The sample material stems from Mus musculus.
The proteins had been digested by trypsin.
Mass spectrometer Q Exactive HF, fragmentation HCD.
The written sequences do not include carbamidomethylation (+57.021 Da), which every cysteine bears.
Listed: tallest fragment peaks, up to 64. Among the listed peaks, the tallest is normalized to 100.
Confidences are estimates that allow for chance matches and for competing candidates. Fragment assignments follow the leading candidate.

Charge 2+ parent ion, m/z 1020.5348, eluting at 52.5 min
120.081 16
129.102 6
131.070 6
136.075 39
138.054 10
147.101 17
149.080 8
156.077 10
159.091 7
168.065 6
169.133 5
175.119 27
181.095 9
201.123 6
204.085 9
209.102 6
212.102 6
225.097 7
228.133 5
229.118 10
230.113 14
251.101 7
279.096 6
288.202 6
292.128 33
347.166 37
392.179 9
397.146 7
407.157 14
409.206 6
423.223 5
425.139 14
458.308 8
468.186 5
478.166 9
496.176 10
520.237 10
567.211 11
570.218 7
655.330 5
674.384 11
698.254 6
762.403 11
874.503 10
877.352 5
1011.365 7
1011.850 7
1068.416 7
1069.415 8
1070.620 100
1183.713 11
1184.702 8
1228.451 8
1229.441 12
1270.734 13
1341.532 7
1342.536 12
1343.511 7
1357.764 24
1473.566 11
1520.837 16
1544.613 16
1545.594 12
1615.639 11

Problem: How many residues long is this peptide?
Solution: The peptide is 18 residues long.

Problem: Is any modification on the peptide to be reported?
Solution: None.

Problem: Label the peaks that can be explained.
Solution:
- 136.075: imm(Y)
- 175.119: y1+
- 201.123: a2+
- 229.118: b2+
- 288.202: y2+
- 392.179: b3+
- 407.157: internal-DYQ
- 458.308: y4+
- 520.237: b4+
- 570.218: internal-DYQY
- 674.384: y6+
- 874.503: y8+
- 1070.620: y10+
- 1183.713: y11+
- 1270.734: y12+
- 1357.764: y13+
- 1520.837: y14+

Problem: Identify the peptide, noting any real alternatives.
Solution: IDYQYSSLPVSLSEGLLR
Confidence: 99%

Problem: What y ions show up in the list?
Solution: y1, y2, y4, y6, y8, y10, y11, y12, y13 and y14.

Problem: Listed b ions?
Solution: b2, b3 and b4.

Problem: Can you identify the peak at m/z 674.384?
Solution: The signal at m/z 674.384 is annotated y6+: the last 6 residues (SEGLLR), charge 1+.